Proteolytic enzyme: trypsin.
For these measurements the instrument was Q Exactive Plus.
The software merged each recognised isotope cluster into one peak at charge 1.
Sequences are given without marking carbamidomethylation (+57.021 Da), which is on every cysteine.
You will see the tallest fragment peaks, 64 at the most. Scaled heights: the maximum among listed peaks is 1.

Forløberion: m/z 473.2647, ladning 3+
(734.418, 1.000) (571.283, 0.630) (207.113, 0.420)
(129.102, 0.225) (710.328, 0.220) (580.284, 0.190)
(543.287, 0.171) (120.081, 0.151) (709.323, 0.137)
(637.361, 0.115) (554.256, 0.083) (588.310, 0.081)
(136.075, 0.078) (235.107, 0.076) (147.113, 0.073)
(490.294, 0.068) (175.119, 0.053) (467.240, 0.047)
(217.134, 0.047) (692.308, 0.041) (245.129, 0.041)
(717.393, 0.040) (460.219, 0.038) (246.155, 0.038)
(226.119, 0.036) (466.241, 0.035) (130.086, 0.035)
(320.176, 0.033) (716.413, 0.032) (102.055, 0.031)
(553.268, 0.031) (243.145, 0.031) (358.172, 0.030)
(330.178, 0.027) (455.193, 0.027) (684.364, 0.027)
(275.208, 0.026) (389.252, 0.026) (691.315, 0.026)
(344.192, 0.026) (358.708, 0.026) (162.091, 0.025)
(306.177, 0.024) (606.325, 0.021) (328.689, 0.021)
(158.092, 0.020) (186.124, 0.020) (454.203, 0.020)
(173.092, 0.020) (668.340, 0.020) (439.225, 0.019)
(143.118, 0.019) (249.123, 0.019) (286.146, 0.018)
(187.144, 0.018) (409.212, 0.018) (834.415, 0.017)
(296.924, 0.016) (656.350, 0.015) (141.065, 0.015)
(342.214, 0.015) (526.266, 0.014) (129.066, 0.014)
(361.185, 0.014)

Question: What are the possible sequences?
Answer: NDKNVLPFTNKK
Estimated confidence: very strong

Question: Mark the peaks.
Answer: 120.081 (immonium F), 129.102 (y1-H2O), 130.086 (y1-NH3), 147.113 (y1), 217.134 (PF-CO internal), 243.145 (KN internal), 245.129 (PF internal), 249.123 (FT internal), 275.208 (y2), 286.146 (b5²⁺), 330.178 (a3), 342.214 (KNV internal), 344.192 (TNK internal), 358.172 (b3), 358.708 (y6-H2O²⁺), 389.252 (y3), 454.203 (b4-H2O), 455.193 (b4-NH3), 460.219 (PFTN internal), 490.294 (y4), 543.287 (a5), 553.268 (b5-H2O), 554.256 (b5-NH3), 571.283 (b5), 588.310 (PFTNK internal), 637.361 (y5), 684.364 (b6), 716.413 (y6-H2O), 717.393 (y6-NH3), 734.418 (y6)

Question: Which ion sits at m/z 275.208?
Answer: The peak at m/z 275.208 belongs to y2, i.e. the last 2 residues (KK), charge 1+.

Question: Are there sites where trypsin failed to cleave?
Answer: Missed cleavages: 2; C-terminal to K3 and K11.

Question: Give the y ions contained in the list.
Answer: y1, y2, y3, y4, y5 and y6.